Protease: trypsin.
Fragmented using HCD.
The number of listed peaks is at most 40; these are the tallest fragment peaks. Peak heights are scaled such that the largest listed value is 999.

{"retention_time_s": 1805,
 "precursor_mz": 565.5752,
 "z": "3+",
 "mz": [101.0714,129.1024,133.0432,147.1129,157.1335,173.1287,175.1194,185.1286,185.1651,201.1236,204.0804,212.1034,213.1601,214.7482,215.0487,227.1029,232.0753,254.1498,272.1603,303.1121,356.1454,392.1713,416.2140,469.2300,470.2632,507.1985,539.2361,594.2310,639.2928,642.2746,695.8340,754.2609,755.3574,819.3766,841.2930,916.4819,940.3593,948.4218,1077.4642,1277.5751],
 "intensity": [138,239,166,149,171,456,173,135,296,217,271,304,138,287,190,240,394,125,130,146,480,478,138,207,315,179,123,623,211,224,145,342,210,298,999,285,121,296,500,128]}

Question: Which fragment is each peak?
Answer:
- 175.1194: y1
- 392.1713: y3
- 507.1985: y4
- 594.2310: y5
- 754.2609: y6
- 841.2930: y7
- 940.3593: y8
- 642.2746: b6
- 755.3574: b7
- 356.1454: PEE internal
- 469.2300: PEEL internal
- 101.0714: immonium Q
- 133.0432: immonium C(cam)

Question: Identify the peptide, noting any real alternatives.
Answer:
* TGQPEELVSC[Carbamidomethyl]SDC[Carbamidomethyl]GR | 99%

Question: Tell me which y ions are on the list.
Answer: y1, y3, y4, y5, y6, y7 and y8.